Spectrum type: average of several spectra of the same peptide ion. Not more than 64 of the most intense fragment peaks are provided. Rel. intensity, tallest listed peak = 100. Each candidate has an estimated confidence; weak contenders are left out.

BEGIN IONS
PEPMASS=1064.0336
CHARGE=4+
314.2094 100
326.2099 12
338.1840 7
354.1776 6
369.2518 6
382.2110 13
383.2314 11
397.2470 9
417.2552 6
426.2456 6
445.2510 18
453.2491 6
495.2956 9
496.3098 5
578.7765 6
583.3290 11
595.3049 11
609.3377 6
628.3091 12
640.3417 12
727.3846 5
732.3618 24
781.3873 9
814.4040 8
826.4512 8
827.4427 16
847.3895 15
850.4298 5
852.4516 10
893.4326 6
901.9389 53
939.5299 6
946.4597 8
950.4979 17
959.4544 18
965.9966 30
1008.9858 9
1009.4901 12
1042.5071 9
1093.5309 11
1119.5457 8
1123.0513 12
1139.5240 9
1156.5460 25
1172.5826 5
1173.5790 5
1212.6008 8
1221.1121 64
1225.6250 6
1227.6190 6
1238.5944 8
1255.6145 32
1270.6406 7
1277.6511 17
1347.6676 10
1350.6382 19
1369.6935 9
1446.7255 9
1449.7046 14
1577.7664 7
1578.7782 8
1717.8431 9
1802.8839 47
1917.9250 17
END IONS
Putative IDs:
1. SLLMPGGAVINGDFNNVLPVDLVDPQQVQEFVDHAWYR 99%
Modified residues: none
Calculated mass: 4252.1052 Da
Bond coverage: 22 of 37
Source protein: Hydrogenase-1 large chain (hyaB, P0ACD8)
Position in protein: 318-355
Taxon: Escherichia coli
Matched peaks:
- y2, 338.1840
- y4, 595.3049
- y5, 732.3618
- y6, 847.3895
- y7, 946.4597
- y8, 1093.5309
- y10, 1350.6382
- y11, 1449.7046
- y12, 1577.7664
- y14, 1802.8839
- y14^2, 901.9389
- y15, 1917.9250
- y15^2, 959.4544
- y16^2, 1008.9858
- y18^2, 1123.0513
- y19^2, 1172.5826
- y20^2, 1221.1121
- y20^3, 814.4040
- y21^2, 1277.6511
- b3, 314.2094
- b4, 445.2510
- b8, 727.3846
- b9, 826.4512
- b10, 939.5299
- b13, 1225.6250
- y14-NH3^2, 893.4326
- y20-NH3^2, 1212.6008
- a4, 417.2552
- int PQQ, 354.1776
- int PGGAV, 382.2110
- int PQQV, 453.2491
- int PGGAVI, 495.2956
- y16^2+i, 1009.4901
- y12+i, 1578.7782

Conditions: Species of origin: Escherichia coli. Peptides were fragmented with HCD.